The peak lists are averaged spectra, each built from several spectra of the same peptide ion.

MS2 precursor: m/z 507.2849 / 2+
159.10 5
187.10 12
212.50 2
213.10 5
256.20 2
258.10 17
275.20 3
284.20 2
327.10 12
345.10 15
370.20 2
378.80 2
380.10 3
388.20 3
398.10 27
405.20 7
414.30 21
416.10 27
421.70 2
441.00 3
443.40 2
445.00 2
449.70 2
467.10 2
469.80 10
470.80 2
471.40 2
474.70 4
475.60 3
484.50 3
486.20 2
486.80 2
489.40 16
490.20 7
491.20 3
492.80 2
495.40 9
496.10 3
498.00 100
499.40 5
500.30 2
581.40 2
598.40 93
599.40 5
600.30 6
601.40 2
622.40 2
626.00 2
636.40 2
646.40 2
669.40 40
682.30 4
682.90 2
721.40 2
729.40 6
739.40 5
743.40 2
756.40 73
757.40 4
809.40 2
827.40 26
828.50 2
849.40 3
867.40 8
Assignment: DAASAPLLQK
P(correct): 99%
Other contenders: none in contention
Mods: none | Monoisotopic mass: 1012.5553 Da | Intensity explained: 77% | Bonds covered: 7 of 9 | Protein match: Uncharacterized mitochondrial carrier C1682.09c (SPCC1682.09c, O74439) | Residues: 60-69 | Stretches of unproven order: D1-A2, P6-L7
Ions assigned:
y2: 275.20
y3: 388.20
y5: 598.40
y6: 669.40
y7: 756.40
y8: 827.40
y8^2: 414.30
b2: 187.10
b3: 258.10
b4: 345.10
b5: 416.10
b9: 867.40
y8-18: 809.40
b4-18: 327.10
b5-18: 398.10
b8-18: 721.40
b9-18: 849.40
a2: 159.10
parent-18^2: 498.00
y5 iso1: 599.40
y7 iso1: 757.40
y8 iso1: 828.50

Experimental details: Organism of origin: Schizosaccharomyces pombe. Fragmentation was carried out by CID. Fragment m/z values are accurate only to about 0.5.